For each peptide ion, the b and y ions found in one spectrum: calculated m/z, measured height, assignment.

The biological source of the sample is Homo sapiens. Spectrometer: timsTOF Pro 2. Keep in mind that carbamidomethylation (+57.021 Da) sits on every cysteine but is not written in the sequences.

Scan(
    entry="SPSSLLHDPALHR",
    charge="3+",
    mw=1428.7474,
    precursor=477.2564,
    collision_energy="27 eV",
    data=[(297.180, 457, "y5²⁺"), (312.178, 604, "y2"), (354.693, 683, "y6²⁺"), (423.222, 503, "y7²⁺"), (425.262, 460, "y3"), (472.240, 30, "b5"), (479.764, 628, "y8²⁺"), (496.299, 381, "y4"), (503.254, 369, "b10²⁺"), (536.307, 521, "y9²⁺"), (579.823, 402, "y10²⁺"), (585.324, 253, "b6"), (593.352, 674, "y5"), (623.339, 646, "y11²⁺"), (628.325, 293, "b12²⁺"), (671.865, 421, "y12²⁺"), (708.379, 1000, "y6"), (837.410, 290, "b8"), (845.438, 591, "y7"), (1005.500, 274, "b10")]
)

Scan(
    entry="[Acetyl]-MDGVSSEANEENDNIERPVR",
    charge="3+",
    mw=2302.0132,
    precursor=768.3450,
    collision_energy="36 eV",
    data=[(289.085, 268, "b2"), (346.107, 404, "b3"), (371.240, 213, "y3"), (442.259, 146, "y7²⁺"), (445.175, 482, "b4"), (499.773, 216, "y8²⁺"), (527.341, 84, "y4"), (532.207, 142, "b5"), (621.315, 140, "y10²⁺"), (742.858, 109, "y12²⁺"), (778.377, 208, "y13²⁺"), (819.319, 88, "b8"), (842.898, 131, "y14²⁺"), (883.511, 124, "y7"), (886.414, 521, "y15²⁺"), (929.930, 1000, "y16²⁺"), (979.464, 119, "y17²⁺"), (1007.975, 22, "y18²⁺"), (1065.488, 186, "y19²⁺"), (1112.581, 109, "y9"), (1241.623, 55, "y10")]
)

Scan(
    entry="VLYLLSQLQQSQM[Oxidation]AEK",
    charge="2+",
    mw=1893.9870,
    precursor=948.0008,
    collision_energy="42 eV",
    data=[(347.193, 776, "y3"), (376.223, 726, "b3"), (489.307, 860, "b4"), (494.228, 520, "y4"), (602.391, 771, "b5"), (622.286, 380, "y5"), (709.319, 911, "y6"), (817.482, 827, "b7"), (837.377, 1000, "y7"), (930.566, 313, "b8"), (965.436, 620, "y8"), (1058.625, 296, "b9"), (1078.520, 704, "y9"), (1186.683, 497, "b10"), (1206.578, 508, "y10"), (1273.715, 698, "b11"), (1293.610, 676, "y11"), (1519.778, 324, "y13")]
)

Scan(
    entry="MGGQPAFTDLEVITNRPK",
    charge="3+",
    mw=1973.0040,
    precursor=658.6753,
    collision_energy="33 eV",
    data=[(246.091, 228, "b3"), (364.724, 340, "y6²⁺"), (374.149, 300, "b4"), (400.267, 177, "y3"), (478.780, 336, "y8²⁺"), (514.310, 79, "y4"), (542.239, 18, "b6"), (592.835, 19, "y10²⁺"), (615.357, 370, "y5"), (643.359, 252, "y11²⁺"), (689.308, 305, "b7"), (716.893, 345, "y12²⁺"), (728.441, 263, "y6"), (752.412, 340, "y13²⁺"), (800.938, 1000, "y14²⁺"), (827.510, 203, "y7"), (893.478, 285, "y16²⁺"), (905.382, 229, "b9"), (921.989, 207, "y17²⁺"), (956.552, 275, "y8"), (1018.466, 138, "b10"), (1069.636, 142, "y9"), (1147.509, 180, "b11"), (1184.663, 100, "y10")]
)

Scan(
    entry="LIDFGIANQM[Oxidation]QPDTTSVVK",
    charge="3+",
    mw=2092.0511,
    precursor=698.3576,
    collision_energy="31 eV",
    data=[(227.175, 467, "b2"), (342.202, 474, "b3"), (423.732, 349, "y8²⁺"), (546.292, 536, "b5"), (634.377, 391, "y6"), (659.376, 342, "b6"), (682.330, 658, "y12²⁺"), (717.848, 556, "y13²⁺"), (730.413, 398, "b7"), (749.404, 385, "y7"), (844.456, 342, "b8"), (846.457, 1000, "y8"), (974.515, 220, "y9"), (1121.551, 155, "y10")]
)